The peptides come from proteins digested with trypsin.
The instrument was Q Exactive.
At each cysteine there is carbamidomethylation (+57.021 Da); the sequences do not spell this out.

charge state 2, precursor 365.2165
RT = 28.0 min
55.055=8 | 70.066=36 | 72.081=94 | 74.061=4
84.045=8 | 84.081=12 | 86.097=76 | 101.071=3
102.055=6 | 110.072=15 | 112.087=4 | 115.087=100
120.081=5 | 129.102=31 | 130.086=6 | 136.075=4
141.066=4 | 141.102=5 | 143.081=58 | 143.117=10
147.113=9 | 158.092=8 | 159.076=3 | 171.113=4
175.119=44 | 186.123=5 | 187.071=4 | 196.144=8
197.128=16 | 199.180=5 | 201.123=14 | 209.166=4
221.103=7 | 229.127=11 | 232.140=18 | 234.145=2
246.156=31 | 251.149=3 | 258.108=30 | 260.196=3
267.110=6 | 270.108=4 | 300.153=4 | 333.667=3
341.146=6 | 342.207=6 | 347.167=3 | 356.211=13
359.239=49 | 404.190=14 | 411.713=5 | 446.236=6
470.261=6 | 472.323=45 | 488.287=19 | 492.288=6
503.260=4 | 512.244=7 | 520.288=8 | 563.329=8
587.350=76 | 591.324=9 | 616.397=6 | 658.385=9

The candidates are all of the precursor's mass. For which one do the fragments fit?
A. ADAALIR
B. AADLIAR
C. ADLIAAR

Best fit: B

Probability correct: 99%
Fragment ions:
- y1 +R, 175.119
- y2 +A, 246.156
- y3 +I, 359.239
- y4 +L, 472.323
- y5 +D, 587.350
- y6 +A, 658.385
- b2 +AA, 143.081
- b3 +D, 258.108
- y1-17, 158.092
- y2-17, 229.127
- a2, 115.087
- parent-18(2+), 356.211
- internal AD-28, 159.076
- internal AD, 187.071
- internal ADL, 300.153
- L/I immonium, 86.097
- R-17 immonium, 112.087
Likely interfering peptide: RLSYAVGDGR (3+, m/z 365.20): y2 232.140, y3 347.167, y4 404.190, y5 503.260, b4 520.288, b5 591.324